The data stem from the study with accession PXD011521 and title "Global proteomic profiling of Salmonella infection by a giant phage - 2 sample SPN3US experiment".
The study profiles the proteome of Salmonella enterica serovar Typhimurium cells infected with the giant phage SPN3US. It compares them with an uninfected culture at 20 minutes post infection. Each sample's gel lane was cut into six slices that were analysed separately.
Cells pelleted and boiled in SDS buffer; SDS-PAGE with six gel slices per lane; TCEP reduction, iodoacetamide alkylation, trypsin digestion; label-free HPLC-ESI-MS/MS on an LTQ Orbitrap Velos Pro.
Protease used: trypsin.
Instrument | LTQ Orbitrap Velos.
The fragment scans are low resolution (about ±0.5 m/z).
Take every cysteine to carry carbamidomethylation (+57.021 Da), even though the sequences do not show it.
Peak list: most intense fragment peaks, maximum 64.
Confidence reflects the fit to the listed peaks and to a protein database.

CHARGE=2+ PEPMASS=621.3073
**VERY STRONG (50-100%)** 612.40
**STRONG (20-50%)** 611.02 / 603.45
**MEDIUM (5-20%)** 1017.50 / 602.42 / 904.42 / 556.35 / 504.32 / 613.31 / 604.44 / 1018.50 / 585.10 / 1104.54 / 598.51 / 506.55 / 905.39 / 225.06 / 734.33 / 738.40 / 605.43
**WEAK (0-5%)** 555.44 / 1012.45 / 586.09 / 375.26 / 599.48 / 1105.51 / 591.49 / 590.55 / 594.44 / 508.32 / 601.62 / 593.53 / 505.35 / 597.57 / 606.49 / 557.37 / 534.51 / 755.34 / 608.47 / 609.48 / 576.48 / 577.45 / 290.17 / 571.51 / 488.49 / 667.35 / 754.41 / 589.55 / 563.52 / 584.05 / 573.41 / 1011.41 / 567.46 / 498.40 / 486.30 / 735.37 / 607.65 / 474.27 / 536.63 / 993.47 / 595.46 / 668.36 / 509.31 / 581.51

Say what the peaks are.
y3 +SLR 375.26
y4 +E 504.32
y6 +DD 734.33
y8 +GL 904.42
y9 +L 1017.50
y10 +S 1104.54
b2 +HS 225.06
b5 +LGL 508.32
b7 +DD 738.40
y4-H2O 486.30
y5-NH3 602.42
precursor-H2O++ 612.40
y4 M+1 505.35
y6 M+1 735.37
y8 M+1 905.39
y9 M+1 1018.50
y10 M+1 1105.51

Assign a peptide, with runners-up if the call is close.
HSLGLDDESLR
Confidence in the match: confident, 99%

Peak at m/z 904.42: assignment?
That peak, m/z 904.42, is y8: the last 8 residues (GLDDESLR), charge 1+.

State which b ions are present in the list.
b2, b5 and b7.

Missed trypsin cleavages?
No missed cleavages.